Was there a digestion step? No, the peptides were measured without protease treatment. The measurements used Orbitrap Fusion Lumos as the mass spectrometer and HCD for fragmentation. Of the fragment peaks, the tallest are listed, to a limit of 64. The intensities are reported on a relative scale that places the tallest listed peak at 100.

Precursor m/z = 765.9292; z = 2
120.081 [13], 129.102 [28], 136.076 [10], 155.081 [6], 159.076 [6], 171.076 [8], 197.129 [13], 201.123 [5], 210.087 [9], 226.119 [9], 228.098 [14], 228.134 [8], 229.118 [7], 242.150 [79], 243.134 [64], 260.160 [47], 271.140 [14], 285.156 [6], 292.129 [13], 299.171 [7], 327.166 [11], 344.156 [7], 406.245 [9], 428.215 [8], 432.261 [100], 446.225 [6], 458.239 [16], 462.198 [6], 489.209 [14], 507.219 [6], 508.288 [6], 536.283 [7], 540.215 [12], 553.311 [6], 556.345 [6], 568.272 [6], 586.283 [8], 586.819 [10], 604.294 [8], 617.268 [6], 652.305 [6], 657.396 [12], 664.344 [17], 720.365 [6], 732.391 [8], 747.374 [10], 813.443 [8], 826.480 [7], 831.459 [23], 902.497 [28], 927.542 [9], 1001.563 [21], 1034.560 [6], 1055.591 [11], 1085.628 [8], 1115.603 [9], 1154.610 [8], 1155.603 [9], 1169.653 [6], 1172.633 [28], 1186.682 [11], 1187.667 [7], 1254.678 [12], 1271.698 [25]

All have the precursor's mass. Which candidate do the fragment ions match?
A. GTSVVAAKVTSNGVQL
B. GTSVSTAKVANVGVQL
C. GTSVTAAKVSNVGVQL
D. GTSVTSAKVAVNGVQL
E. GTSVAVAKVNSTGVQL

GTSVTSAKVAVNGVQL, candidate D. The matched b and y ions number 8 for A, 11 for B, 10 for C, 14 for D and 8 for E.

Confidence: near certain, 99%
Ions assigned:
159.076	b2
201.123	int(VT)
228.098	b3-H2O
228.134	int(VQ)
242.150	y2-H2O
243.134	y2-NH3
260.160	y2
271.140	int(VNG)
285.156	int(AVN)
327.166	b4-H2O
428.215	b5-H2O
446.225	b5
586.283	b7-H2O
586.819	b13^2
604.294	b7
732.391	b8
813.443	b9-H2O
831.459	b9
902.497	b10
1001.563	b11
1085.628	y11
1115.603	b12
1154.610	b13-H2O
1155.603	b13-NH3
1169.653	y12-NH3
1172.633	b13
1186.682	y12
1254.678	b14-NH3
1271.698	b14